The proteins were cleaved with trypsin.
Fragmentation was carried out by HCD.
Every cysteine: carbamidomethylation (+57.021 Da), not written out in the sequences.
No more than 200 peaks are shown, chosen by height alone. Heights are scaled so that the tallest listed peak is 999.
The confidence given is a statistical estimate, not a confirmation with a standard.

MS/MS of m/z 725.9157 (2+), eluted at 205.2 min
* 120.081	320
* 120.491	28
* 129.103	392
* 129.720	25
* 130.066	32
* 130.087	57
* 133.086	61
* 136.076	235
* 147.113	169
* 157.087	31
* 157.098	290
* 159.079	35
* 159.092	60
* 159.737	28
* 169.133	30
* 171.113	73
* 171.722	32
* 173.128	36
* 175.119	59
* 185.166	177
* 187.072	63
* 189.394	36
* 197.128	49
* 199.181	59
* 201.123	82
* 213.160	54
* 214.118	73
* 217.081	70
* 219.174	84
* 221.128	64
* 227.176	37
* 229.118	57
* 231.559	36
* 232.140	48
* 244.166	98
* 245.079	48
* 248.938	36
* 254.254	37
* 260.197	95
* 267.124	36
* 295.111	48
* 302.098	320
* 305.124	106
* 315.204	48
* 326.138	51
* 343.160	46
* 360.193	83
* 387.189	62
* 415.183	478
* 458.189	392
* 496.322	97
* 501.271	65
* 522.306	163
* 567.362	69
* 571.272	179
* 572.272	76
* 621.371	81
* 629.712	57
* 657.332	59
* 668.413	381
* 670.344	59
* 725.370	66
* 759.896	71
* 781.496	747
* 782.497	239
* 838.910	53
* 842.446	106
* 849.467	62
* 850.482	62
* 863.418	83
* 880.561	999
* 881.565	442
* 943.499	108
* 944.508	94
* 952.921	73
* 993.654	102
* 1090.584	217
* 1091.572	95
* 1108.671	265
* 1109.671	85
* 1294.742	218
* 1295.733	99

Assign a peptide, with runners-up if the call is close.
[Carbamyl]-LGEDIVITAHVLK (confidence 0.99)

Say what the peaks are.
a1 129.103
y1-NH3 130.087
y1 147.113
b1 157.098
internal-GE-CO 159.079
internal-IV-CO 185.166
internal-GE 187.072
internal-DI-CO 201.123
internal-IV 213.160
b2 214.118
internal-ED-CO 217.081
internal-DI 229.118
internal-ED 245.079
y2 260.197
internal-GED 302.098
b3 343.160
internal-GEDI 415.183
b4 458.189
y4 496.322
y5 567.362
b5 571.272
b5+i 572.272
y6 668.413
b6 670.344
y7 781.496
y7+i 782.497
y8 880.561
y8+i 881.565
y9 993.654
y10 1108.671
y10+i 1109.671
y12 1294.742

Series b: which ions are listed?
b1, b2, b3, b4, b5 and b6.

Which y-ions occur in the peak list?
y1, y2, y4, y5, y6, y7, y8, y9, y10 and y12.